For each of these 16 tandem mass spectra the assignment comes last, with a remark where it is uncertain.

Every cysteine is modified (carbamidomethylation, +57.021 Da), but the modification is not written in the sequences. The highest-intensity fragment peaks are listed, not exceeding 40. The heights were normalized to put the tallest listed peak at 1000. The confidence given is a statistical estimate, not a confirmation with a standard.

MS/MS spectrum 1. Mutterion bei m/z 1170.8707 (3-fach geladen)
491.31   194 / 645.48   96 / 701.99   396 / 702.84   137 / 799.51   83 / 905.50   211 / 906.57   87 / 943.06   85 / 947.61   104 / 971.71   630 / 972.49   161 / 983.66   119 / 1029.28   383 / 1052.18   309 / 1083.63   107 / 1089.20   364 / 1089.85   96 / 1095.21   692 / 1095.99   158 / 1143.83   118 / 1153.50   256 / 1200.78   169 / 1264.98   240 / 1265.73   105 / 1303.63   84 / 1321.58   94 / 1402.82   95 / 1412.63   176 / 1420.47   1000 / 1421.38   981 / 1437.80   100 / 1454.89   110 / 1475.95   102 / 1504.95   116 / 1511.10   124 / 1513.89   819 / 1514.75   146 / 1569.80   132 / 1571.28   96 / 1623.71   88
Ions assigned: y3+ at 491.31 | y11++ at 645.48 | y12++ at 701.99 | y7+ at 905.50 | y7+ M+1 at 906.57 | y16++ at 943.06 | y17++ at 971.71 | b9+ at 983.66 | y18++ at 1029.28 | y28+++ at 1052.18 | y29+++ at 1095.21 | y20++ at 1143.83 | y22++ at 1264.98 | b24++ at 1303.63 | y23++ or b12-H2O+ at 1321.58 | y12+ at 1402.82 | y25++ at 1420.47 | b13-NH3+ at 1437.80 | b13+ at 1454.89 | y26-H2O++ at 1475.95 | b28++ at 1511.10 | b14+ at 1569.80
Peptide: LDEKGEPTLELNDDGGYFDLAPTDLGEN(+0.98)CRR
Conf.: high
Residues whose order the peaks leave open: L1-D2, K4-E6, P7-L9, E10-L11, N12-D13, G16-D19, A21-D24, L25-N28, C29-R31

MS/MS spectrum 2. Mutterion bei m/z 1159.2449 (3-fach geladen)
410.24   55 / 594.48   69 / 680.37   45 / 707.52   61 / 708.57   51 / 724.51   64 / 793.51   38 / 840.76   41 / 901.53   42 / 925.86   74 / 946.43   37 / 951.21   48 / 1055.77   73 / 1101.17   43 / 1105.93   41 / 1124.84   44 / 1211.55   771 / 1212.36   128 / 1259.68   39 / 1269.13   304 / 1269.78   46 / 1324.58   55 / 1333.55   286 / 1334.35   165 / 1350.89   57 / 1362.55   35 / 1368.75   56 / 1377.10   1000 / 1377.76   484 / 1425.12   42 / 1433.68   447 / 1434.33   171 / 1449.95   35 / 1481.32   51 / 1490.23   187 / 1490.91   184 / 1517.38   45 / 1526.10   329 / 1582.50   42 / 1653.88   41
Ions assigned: b5-NH3+ at 410.24 | b8-NH3+ at 707.52 | b8+ at 724.51 | b9-H2O+ at 793.51 | y7+ at 901.53 | y16++ at 925.86 | y21++ at 1211.55 | y22-H2O++ at 1259.68 | y23++ at 1333.55 | b14-H2O+ at 1362.55 | y24++ at 1377.10 | y25++ at 1433.68 | y26++ or b28++ at 1490.23
Peptide: GAANLALISEDPDLMDGIDSQK(+8.01)LQAFQQQNAR(+10.01)
Conf.: high
Organism: Staphylococcus aureus
Residues whose order the peaks leave open: G1-L7, E10-D11, P12-D16, G17-A25, F26-R32

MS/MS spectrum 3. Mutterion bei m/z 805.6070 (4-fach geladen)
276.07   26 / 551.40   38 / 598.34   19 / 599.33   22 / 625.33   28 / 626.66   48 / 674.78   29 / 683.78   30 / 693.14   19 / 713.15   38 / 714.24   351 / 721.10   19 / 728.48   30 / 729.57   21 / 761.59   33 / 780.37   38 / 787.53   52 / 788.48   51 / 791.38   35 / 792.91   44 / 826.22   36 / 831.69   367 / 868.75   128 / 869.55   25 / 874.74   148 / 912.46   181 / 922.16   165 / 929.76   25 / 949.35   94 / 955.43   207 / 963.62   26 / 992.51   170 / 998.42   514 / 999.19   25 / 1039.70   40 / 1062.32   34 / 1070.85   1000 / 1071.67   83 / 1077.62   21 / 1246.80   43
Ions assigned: b5+ at 599.33 | b6+ at 728.48 | b13++ at 791.38 | y21+++ at 831.69 | y22-H2O+++ or y22-NH3+++ at 868.75 | y22+++ at 874.74 | y23+++ at 912.46 | y24-H2O+++ at 949.35 | b16++ or y24+++ at 955.43 | y25-H2O+++ or y25-NH3+++ at 992.51 | y25+++ at 998.42 | b18++ at 1077.62 | y21++ at 1246.80
Peptide: NLEELEPNNYLDHVNDDEETNHTEAEK(+8.01)
Conf.: high
Organism: Staphylococcus aureus
Residues whose order the peaks leave open: N1-L2, P7-H13, V14-E18, E19-K27

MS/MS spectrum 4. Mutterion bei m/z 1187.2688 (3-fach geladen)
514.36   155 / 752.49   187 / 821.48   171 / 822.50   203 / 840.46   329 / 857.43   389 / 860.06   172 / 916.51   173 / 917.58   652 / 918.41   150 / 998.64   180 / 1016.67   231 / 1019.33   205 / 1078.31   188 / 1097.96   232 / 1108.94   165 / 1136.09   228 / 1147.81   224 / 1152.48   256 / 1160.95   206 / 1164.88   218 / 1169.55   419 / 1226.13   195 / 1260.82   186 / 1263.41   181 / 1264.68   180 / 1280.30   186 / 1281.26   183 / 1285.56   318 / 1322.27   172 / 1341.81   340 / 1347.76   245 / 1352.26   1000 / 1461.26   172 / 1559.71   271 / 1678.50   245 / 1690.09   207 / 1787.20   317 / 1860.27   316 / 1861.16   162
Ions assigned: b8+ at 857.43 | y8+ at 917.58 | y8+ M+1 at 918.41 | y9-H2O+ at 998.64 | y9+ at 1016.67 | y21++ at 1136.09 | y22++ at 1164.88 | b25++ at 1322.27 | b26-H2O++ at 1341.81 | y25++ at 1352.26 | y29++ at 1559.71
Peptide: EALQNSTLPMFGTCAGLIVLAQDIVGEEGYLNK(+8.01)
Conf.: high
Organism: Staphylococcus aureus
Residues whose order the peaks leave open: E1-Q4, N5-L8, P9-F11, T13-I24, G26-K33

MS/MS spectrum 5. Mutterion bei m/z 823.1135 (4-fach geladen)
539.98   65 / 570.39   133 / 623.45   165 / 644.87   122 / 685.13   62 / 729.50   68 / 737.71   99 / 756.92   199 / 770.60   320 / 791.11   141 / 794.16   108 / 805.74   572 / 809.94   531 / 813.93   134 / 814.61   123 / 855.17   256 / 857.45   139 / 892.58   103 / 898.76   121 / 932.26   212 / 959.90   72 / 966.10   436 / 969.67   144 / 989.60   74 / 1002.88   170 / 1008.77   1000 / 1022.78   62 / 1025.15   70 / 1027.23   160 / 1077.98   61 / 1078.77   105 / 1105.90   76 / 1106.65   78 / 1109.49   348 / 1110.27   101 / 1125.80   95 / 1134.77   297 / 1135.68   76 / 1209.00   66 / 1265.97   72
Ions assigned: y14+++ at 570.39 | y10++ at 623.45 | y17+++ at 685.13 | y6+ at 729.50 | y19+++ at 737.71 | y20+++ at 756.92 | y21+++ at 805.74 | y14++ at 855.17 | b8-H2O+ at 857.45 | y7+ at 892.58 | y23+++ at 898.76 | y24+++ at 932.26 | y16++ at 969.67 | y26+++ at 989.60 | y27+++ at 1008.77 | b19++ at 1022.78 | y17++ at 1027.23 | y18++ at 1077.98 | y19++ at 1105.90 | y20++ at 1134.77 | y22++ at 1265.97
Peptide: EHGATTYDFGGTDNDPDK(+8.01)DSEHYGLWAFK(+8.01)
Conf.: very high
Residues whose order the peaks leave open: E1-H2, A4-T5, N14-D15, P16-D19, S20-H22, G24-K29

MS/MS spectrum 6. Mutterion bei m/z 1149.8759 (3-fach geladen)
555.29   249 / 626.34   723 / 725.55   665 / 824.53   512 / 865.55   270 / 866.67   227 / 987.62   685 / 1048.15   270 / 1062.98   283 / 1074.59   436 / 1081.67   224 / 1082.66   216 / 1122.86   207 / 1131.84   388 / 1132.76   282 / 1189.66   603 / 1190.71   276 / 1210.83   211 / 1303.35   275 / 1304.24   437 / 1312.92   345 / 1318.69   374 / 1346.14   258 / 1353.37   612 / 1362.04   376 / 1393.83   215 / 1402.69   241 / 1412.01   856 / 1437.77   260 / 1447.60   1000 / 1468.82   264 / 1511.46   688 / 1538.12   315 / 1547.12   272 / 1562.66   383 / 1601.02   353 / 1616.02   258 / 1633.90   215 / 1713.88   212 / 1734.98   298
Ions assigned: y5+ at 555.29 | y6+ at 626.34 | y7+ at 725.55 | y8+ at 824.53 | b8+ at 865.55 | y9+ at 987.62 | y10+ at 1074.59 | b10+ at 1081.67 | y11+ at 1189.66 | y11+ M+1 at 1190.71 | b23++ at 1312.92 | y12+ at 1318.69 | b24-H2O++ at 1353.37 | b24++ at 1362.04 | b25-H2O++ at 1402.69 | b25++ at 1412.01 | b13+ at 1437.77 | y13+ or b26++ at 1447.60 | b27++ at 1511.46 | b28++ at 1547.12 | y14+ at 1562.66 | b14+ at 1601.02 | y15+ at 1633.90 | b15+ at 1713.88 | y16+ at 1734.98
Peptide: VDLDTHAITDQIDYLTADEEDSYVVAQANSK(+8.01)
Conf.: very high
Organism: Staphylococcus aureus
Residues whose order the peaks leave open: V1-I8, T9-D10, Q11-D13, D18-E19, N29-K31

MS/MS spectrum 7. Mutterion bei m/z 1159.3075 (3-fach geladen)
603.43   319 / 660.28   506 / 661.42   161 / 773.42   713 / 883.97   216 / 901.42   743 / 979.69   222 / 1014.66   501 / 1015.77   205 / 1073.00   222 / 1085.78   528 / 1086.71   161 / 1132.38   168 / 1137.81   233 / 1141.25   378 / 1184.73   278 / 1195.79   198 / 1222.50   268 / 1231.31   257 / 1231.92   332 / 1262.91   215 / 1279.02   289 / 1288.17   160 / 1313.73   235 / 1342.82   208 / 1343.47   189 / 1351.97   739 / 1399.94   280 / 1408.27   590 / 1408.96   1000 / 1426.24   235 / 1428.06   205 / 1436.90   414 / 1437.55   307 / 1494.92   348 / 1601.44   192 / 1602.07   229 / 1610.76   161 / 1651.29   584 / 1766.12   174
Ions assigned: y5+ at 603.43 | y6+ at 660.28 | y6+ M+1 at 661.42 | y7+ at 773.42 | y8+ at 901.42 | y9+ at 1014.66 | y9+ M+1 at 1015.77 | b20-H2O++ or b20-NH3++ at 1073.00 | y10+ at 1085.78 | y10+ M+1 at 1086.71 | y11+ at 1184.73 | b22++ at 1195.79 | b23-H2O++ at 1222.50 | b23++ at 1231.31 | b24++ at 1288.17 | y12+ at 1313.73 | b25-H2O++ at 1342.82 | b25++ at 1351.97 | b26++ at 1408.27 | y26++ at 1426.24 | b27-H2O++ at 1428.06 | b27++ at 1436.90 | b30++ at 1601.44 | b31++ at 1651.29
Peptide: INNALVIDVPKEEGTIQLTLEVALQLGDDVVR with an M+1 precursor
Conf.: high
Organism: Staphylococcus aureus
Residues whose order the peaks leave open: I1-V6, I7-L20, D28-V30

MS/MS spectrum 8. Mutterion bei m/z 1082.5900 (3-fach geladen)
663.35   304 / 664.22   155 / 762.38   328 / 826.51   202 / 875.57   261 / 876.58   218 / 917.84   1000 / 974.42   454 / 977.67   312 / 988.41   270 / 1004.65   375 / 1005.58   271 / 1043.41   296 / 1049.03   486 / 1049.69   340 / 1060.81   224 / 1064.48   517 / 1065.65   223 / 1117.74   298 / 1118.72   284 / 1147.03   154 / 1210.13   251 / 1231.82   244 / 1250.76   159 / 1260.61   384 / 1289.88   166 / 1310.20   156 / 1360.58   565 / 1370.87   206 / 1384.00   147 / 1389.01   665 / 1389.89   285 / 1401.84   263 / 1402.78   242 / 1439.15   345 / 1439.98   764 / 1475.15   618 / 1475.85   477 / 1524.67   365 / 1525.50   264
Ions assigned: y20+++ at 762.38 | b16++ at 917.84 | b17++ at 974.42
Peptide: LKVVNEYLNSNQSTQDLAINTIFVVRHK with an M+2 precursor
Conf.: low

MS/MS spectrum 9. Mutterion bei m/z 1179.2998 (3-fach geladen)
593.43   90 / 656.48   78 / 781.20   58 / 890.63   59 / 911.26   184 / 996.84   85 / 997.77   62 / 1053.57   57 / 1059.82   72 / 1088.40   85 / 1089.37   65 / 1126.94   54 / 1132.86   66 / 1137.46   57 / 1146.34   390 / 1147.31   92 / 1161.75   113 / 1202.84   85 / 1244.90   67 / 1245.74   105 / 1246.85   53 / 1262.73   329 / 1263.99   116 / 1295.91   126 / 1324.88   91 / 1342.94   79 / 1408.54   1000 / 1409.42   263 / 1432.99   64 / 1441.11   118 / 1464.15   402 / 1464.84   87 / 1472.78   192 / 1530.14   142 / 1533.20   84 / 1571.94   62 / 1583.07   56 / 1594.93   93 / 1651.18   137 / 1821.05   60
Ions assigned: b5+ at 593.43 | y6+ at 656.48 | y14++ at 781.20 | y16++ at 911.26 | y18++ at 996.84 | y19++ at 1053.57 | b19++ at 1088.40 | b9+ at 1132.86 | y21++ at 1146.34 | y22++ at 1202.84 | y11-H2O+ at 1244.90 | b10+ at 1245.74 | b10+ M+1 at 1246.85 | y11+ at 1262.73 | y23++ at 1295.91 | b23-H2O++ at 1324.88 | b11-NH3+ at 1342.94 | y25++ at 1408.54 | y13+ at 1432.99 | b25++ at 1441.11 | y26++ at 1472.78 | y27++ at 1530.14 | b27++ at 1533.20 | y29++ at 1651.18 | y16+ at 1821.05
Peptide: VK(+8.01)LEDQPQWINALGDFIQAVPER(+10.01)VDALVMSK(+8.01)
Conf.: low
Lower-ranked matches: VK(+8.01)LEDQPQWLNALGDFIQAVPER(+10.01)VDALVMSK(+8.01), low
These differ only by I and L, which have the same mass.

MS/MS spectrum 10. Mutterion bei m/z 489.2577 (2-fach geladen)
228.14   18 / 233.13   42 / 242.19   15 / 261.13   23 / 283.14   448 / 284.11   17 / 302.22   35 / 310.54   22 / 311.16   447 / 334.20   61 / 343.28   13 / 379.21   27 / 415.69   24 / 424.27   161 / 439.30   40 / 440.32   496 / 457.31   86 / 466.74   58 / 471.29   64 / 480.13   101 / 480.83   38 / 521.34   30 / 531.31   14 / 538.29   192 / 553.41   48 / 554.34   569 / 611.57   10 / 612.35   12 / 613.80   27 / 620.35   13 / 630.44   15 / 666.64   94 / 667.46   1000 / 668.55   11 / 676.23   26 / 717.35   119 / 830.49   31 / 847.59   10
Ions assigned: y2+ at 242.19 | a2+ at 283.14 | b2+ at 311.16 | y6++ at 334.20 | y3+ at 343.28 | y7++ at 415.69 | b3+ at 424.27 | y4+ at 440.32 | precursor-H2O++ at 480.13 | b4-NH3+ at 521.34 | b4+ at 538.29 | y5+ at 554.34 | y6+ at 667.46 | y6+ M+1 at 668.55 | y7+ at 830.49
Peptide: FYINPTGR(+10.01)
Conf.: very high
Organism: Staphylococcus aureus
Residues whose order the peaks leave open: G7-R8

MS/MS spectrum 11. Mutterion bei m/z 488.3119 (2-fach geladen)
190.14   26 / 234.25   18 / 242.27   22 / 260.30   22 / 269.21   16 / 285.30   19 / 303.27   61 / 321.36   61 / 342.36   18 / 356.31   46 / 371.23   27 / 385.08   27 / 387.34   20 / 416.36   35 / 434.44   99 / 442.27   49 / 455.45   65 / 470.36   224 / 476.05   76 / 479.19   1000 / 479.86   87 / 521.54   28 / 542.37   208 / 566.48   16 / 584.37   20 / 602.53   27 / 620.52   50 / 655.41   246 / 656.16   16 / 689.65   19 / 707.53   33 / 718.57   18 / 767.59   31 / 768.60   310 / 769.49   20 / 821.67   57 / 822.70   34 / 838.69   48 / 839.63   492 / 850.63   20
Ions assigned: b2-H2O+ at 190.14 | b3-H2O+ at 303.27 | b3+ at 321.36 | y3+ at 356.31 | y7++ at 385.08 | b4-H2O+ at 416.36 | b4+ at 434.44 | y4+ at 455.45 | precursor-H2O++ at 479.19 | b5+ at 521.54 | y5+ at 542.37 | b6-H2O+ at 602.53 | b6+ at 620.52 | y6+ at 655.41 | b7+ at 707.53 | y7+ at 768.60 | y7+ M+1 at 769.49 | y8+ at 839.63
Peptide: K(+8.01)AILSVSNK(+8.01)
Conf.: very high
Organism: Staphylococcus aureus
Residues whose order the peaks leave open: N8-K9

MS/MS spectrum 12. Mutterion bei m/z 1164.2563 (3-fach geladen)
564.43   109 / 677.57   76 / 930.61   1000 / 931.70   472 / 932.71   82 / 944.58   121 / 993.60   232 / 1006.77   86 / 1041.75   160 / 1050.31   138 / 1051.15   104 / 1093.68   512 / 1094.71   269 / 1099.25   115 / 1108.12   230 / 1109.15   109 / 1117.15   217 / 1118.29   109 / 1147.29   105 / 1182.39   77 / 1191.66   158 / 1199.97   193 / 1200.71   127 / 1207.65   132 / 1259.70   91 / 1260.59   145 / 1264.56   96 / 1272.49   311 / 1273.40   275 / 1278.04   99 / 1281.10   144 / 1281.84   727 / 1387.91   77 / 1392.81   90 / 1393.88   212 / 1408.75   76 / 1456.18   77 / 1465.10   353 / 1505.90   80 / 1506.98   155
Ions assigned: y5+ at 564.43 | y6+ at 677.57 | y9+ at 930.61 | y9+ M+1 at 931.70 | b19++ at 993.60 | b20++ at 1050.31 | y10+ at 1093.68 | y10+ M+1 at 1094.71 | b23++ at 1199.97 | y23-H2O++ at 1207.65 | b12+ or y12-H2O+ at 1259.70 | b24-H2O++ or b24-NH3++ at 1272.49 | y12+ at 1278.04 | b24++ at 1281.10 | y13+ at 1392.81 | y14+ at 1505.90
Peptide: MFSPSPAHFGAEPNSNTNVIDLAYPGVLPVVNK(+8.01)
Conf.: high
Organism: Staphylococcus aureus
Residues whose order the peaks leave open: M1-V19, L22-A23, P25-V27, P29-K33

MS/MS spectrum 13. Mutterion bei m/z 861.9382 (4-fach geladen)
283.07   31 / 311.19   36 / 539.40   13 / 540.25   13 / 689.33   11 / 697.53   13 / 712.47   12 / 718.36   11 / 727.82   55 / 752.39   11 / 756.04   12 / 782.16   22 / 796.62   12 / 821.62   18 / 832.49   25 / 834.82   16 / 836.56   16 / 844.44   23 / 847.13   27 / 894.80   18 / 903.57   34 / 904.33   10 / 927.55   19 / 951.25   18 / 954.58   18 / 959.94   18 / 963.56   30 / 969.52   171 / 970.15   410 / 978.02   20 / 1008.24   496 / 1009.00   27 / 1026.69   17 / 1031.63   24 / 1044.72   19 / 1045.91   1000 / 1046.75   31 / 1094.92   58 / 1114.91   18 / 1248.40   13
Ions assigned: a2+ at 283.07 | b2+ at 311.19 | y23+++ at 903.57 | y25+++ at 969.52 | b17++ at 970.15 | b9+ at 1008.24 | y27+++ at 1045.91
Peptide: YFIDPTTLGEGGLK(+8.01)EYFENEELIEPFNK(+8.01)K(+8.01)
Conf.: moderate

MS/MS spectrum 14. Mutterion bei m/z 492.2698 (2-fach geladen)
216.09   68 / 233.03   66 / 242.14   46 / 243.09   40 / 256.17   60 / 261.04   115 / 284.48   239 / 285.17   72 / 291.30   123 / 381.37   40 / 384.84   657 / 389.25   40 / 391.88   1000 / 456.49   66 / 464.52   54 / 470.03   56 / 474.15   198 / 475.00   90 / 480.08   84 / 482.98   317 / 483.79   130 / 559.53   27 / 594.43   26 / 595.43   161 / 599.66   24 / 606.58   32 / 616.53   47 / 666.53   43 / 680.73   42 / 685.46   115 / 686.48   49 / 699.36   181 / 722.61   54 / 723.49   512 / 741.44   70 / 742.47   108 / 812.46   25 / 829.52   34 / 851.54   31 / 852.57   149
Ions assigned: a2+ at 233.03 | b2+ at 261.04 | y3+ at 381.37 | b3+ at 389.25 | precursor-H2O++ at 482.98 | y5+ at 595.43 | b6-NH3+ at 699.36 | y6+ at 723.49 | b7-NH3+ at 812.46 | b7+ at 829.52 | y7+ at 852.57
Peptide: MEQVDLIK(+8.01)
Conf.: very high
Organism: Staphylococcus aureus
Residues whose order the peaks leave open: V4-D5

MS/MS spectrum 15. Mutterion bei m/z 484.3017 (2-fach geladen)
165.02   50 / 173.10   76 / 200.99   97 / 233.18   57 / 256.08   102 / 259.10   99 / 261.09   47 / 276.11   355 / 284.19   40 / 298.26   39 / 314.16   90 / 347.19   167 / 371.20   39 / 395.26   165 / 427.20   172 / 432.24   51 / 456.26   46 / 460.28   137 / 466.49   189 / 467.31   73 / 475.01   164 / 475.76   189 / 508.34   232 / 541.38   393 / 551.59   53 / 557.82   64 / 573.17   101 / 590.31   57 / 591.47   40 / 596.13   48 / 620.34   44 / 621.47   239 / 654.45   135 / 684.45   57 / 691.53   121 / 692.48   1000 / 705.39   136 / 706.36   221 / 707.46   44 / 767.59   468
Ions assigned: b2-NH3+ at 259.10 | b2+ at 276.11 | y2+ at 298.26 | b3+ at 347.19 | y3+ at 395.26 | a4+ at 432.24 | b4+ at 460.28 | y4+ at 508.34 | y5+ at 621.47 | y6+ at 692.48
Peptide: FQAILPLR(+10.01)
Conf.: very high
Residues whose order the peaks leave open: F1-Q2, L7-R8

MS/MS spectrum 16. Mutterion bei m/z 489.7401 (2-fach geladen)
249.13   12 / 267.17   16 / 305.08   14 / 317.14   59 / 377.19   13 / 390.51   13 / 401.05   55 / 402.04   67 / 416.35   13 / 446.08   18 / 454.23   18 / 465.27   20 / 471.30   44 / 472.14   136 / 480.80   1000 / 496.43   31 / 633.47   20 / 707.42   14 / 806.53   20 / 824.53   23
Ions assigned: y6++ at 317.14 | precursor-H2O++ at 480.80 | y5+ at 496.43 | b8-H2O+ at 806.53 | b8+ at 824.53
Peptide: ESEHGNAVK(+8.01)
Conf.: low

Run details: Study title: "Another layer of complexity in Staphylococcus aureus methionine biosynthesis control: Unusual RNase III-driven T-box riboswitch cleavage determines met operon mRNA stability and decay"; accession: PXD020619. Species sampled: Staphylococcus aureus subsp. aureus str. Newman. Enzyme used for proteolysis: trypsin. Fragment tolerance: 0.5 m/z.